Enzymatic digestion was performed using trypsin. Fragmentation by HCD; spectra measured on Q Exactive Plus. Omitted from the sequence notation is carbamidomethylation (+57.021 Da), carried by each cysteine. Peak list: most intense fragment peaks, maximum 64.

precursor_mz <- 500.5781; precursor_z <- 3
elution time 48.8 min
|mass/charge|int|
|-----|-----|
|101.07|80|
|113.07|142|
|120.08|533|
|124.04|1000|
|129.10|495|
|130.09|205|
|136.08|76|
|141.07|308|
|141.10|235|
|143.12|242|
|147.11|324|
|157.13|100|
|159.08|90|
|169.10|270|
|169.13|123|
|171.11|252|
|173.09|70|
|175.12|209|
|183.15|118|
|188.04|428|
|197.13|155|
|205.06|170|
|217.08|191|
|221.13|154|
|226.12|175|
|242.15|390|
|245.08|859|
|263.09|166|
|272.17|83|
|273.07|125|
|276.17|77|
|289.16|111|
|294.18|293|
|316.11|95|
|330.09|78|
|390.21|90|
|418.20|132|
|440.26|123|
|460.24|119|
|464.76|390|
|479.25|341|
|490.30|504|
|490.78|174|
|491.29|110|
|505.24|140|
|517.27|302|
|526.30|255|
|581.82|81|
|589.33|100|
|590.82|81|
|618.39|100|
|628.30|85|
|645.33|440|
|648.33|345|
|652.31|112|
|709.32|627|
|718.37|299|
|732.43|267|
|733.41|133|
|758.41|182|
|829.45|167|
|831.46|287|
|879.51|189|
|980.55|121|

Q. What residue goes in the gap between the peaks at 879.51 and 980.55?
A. Gap: 101.04 | Match: threonine (T) | Residue mass: 101.05

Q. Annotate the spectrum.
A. y1 at 147.11, y2 at 294.18, y3++ at 197.13, y4 at 490.30, y5 at 618.39, y7 at 879.51, y7++ at 440.26, y8 at 980.55, y8++ at 490.78, y9++ at 526.30, y10++ at 590.82, y11++ at 648.33, b2 at 205.06, y1-H2O at 129.10, y1-NH3 at 130.09, y2-H2O at 276.17, y10-H2O++ at 581.82, b2-CH4SO at 141.07, prec-CH4SO+++ at 479.25, internal-DEA at 316.11, immonium F at 120.08

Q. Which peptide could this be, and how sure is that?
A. GM[Oxidation]DEATFNKPVFK
ID confidence: confident

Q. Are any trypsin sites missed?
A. No, none.